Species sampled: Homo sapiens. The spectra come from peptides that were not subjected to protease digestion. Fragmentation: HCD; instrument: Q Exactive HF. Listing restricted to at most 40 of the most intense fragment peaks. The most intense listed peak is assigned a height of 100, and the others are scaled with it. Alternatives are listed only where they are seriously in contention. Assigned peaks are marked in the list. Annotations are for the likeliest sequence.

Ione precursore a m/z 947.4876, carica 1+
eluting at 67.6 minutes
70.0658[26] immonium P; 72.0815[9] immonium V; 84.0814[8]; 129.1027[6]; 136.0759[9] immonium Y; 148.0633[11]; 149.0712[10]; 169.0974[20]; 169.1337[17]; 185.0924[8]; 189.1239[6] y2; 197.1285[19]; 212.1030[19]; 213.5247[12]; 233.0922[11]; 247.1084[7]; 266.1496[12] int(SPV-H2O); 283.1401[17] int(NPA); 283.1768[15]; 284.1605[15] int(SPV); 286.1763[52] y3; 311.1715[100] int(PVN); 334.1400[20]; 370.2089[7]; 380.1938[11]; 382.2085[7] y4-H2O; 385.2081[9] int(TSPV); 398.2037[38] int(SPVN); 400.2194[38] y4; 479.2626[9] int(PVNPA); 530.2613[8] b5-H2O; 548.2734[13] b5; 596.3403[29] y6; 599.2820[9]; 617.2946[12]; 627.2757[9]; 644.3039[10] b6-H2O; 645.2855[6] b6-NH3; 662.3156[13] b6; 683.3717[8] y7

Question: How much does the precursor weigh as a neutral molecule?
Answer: The value is 946.480 Da, the product of (m/z − 1.00728) and 1.

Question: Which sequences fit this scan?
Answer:
1. YTSPVNPAV | 99%

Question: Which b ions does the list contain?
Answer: b5 and b6.

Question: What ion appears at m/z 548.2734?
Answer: mz=548.2734; ion=b5; description=the first 5 residues (YTSPV), charge 1+

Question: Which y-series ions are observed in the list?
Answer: y2, y3, y4, y6 and y7.